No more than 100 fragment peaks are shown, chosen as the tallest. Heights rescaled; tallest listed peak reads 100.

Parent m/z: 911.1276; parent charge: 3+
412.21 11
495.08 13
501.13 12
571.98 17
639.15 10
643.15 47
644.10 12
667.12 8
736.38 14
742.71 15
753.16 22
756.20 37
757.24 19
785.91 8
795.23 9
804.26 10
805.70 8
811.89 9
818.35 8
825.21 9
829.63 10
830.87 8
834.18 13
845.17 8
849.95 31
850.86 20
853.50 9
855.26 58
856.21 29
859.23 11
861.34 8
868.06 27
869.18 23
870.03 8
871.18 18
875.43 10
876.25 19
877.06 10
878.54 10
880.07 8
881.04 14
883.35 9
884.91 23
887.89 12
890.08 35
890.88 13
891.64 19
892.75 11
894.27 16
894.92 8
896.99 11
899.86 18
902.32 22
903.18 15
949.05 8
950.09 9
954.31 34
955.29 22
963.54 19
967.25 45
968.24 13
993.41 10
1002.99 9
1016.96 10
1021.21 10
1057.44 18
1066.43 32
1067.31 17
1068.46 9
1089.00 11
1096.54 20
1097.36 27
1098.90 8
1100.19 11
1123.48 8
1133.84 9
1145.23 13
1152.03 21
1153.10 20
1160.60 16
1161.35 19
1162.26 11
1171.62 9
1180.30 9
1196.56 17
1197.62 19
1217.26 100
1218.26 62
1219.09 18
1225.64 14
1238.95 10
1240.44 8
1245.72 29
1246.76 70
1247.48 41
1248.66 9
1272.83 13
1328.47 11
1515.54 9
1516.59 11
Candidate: [+57.0215]-LQIQC[+57.0215]VVEDDKVGTDLLEEEITK
How sure: 0.35
Also possible: something unlisted (confidence 0.65)
Observed mass: 2730.361 Da
What each peak is:
412.21,b3
861.34,y7
967.25,y17^2
1096.54,y19^2
1160.60,y20^2
1217.26,y21^2
1247.48,y11
1248.66,y11 M+1

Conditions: The peptides come from proteins digested with trypsin. Note that fragmentation was by CID. The fragment scans are low resolution (about ±0.5 m/z).